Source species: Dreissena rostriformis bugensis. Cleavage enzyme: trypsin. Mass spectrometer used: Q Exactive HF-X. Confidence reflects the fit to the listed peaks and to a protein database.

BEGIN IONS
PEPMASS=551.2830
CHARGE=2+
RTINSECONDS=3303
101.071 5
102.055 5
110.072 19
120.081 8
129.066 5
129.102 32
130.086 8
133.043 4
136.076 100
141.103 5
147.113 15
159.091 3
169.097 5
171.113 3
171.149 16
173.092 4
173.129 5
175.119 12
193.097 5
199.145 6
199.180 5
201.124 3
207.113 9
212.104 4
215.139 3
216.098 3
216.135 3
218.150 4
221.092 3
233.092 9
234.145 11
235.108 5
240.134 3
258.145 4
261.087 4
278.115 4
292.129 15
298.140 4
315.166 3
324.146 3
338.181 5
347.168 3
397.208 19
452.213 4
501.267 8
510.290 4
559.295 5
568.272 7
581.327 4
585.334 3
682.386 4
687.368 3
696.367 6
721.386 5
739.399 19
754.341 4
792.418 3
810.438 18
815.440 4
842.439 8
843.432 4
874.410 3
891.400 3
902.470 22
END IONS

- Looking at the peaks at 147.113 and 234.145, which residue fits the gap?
  Delta = 87.032; match: serine (S) (residue mass 87.032).

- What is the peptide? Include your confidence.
  AGYAGTAIYSK
Probability: 99%

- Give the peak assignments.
  a2 = 101.071; b2 = 129.066; y1-H2O = 129.102; y1-NH3 = 130.086; immonium Y = 136.076; y1 = 147.113; internal-TA = 173.092; internal-GY-CO = 193.097; internal-YA-CO = 207.113; y2-H2O = 216.135; internal-GY = 221.092; y2 = 234.145; internal-YA = 235.108; b3 = 292.129; y3 = 397.208; y4 = 510.290; y5 = 581.327; y7-H2O = 721.386; y7 = 739.399; y8-H2O = 792.418; y8 = 810.438

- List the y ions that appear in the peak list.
  y1, y2, y3, y4, y5, y7 and y8.

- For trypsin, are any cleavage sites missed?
  No missed sites.

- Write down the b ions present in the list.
  b2 and b3.